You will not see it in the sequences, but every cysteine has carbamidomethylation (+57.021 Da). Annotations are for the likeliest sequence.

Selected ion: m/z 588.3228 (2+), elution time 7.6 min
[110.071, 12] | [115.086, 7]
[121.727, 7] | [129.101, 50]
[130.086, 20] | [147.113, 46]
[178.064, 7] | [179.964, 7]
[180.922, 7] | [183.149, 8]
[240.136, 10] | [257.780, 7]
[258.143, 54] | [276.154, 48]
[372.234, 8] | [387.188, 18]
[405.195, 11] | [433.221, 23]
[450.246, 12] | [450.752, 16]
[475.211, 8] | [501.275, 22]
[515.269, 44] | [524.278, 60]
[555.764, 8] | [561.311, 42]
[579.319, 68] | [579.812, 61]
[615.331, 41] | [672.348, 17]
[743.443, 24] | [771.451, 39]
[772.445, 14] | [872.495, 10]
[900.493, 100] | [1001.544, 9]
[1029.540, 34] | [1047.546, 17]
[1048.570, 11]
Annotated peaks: y1-H2O (129.101), y1-NH3 (130.086), y1 (147.113), y2-H2O (258.143), y2 (276.154), y3-H2O (387.188), y3 (405.195), b3 (433.221), b7(2+) (450.752), y8-H2O(2+) (501.275), b8(2+) (515.269), b4 (561.311), precursor-H2O(2+) (579.319), precursor-NH3(2+) (579.812), y5 (615.331), y6 (743.443), b6 (771.451), a7 (872.495), b7 (900.493), y8-H2O (1001.544), b8 (1029.540)
Top candidate: RFEKPLEEK
Match confidence: 99%
Next best: n/a
Molecular formula: C53H86N14O16
Theoretical neutral mass: 1174.6346 Da
Bonds covered: 5 of 8
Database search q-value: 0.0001
Neutral mass: 1174.631 Da

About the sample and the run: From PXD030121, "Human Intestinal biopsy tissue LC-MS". The sample analysed here came from Homo sapiens. Sample details: material: colon biopsy tissue; clinical group: severe ulcerative colitis; treatment: none (no infliximab history). Proteolysis: trypsin. Instrument: Orbitrap Exploris 480 (fragmentation by HCD).